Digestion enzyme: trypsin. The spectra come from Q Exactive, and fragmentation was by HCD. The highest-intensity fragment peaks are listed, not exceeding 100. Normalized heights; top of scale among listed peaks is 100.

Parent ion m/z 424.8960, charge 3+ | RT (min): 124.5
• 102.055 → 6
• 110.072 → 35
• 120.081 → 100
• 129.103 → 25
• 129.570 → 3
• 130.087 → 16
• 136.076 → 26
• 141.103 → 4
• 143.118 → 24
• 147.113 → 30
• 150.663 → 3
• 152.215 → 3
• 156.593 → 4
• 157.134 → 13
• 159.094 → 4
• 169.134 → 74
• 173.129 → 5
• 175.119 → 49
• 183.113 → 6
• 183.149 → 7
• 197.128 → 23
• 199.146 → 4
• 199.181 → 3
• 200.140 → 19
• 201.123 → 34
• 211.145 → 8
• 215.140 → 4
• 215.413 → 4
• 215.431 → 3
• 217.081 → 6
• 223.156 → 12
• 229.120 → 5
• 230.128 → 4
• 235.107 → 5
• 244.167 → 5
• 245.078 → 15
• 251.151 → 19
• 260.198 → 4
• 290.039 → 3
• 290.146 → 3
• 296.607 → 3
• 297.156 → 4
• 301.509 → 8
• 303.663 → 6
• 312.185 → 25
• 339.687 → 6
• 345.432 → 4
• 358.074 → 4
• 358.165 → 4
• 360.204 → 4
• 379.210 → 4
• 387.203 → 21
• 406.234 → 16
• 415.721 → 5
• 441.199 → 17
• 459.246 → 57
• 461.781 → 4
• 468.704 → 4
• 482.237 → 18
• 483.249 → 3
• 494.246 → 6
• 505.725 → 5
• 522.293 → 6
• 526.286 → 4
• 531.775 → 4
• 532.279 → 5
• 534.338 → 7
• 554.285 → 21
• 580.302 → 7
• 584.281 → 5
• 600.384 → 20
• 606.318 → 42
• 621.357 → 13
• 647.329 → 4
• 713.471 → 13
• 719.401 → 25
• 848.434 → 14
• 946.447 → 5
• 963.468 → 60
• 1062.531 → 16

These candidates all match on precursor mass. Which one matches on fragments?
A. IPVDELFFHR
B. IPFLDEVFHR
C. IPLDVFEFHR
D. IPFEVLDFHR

A: IPVDELFFHR.

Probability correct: 0.99
Labelled peaks: 102.055 = immonium E, 110.072 = immonium H, 120.081 = immonium F, 156.593 = y2++, 169.134 = int PV-CO, 175.119 = y1, 183.149 = a2, 197.128 = int PV, 211.145 = b2, 217.081 = int DE-CO, 230.128 = y3++, 245.078 = int DE, 303.663 = y4++, 358.165 = int DEL, 360.204 = y5++, 387.203 = y9+++, 415.721 = y6-H2O++, 441.199 = int PVDE, 459.246 = y3, 482.237 = y7++, 526.286 = a5, 531.775 = y8++, 532.279 = y8++ isotope, 554.285 = b5, 580.302 = y9++, 606.318 = y4, 719.401 = y5, 848.434 = y6, 946.447 = y7-NH3, 963.468 = y7, 1062.531 = y8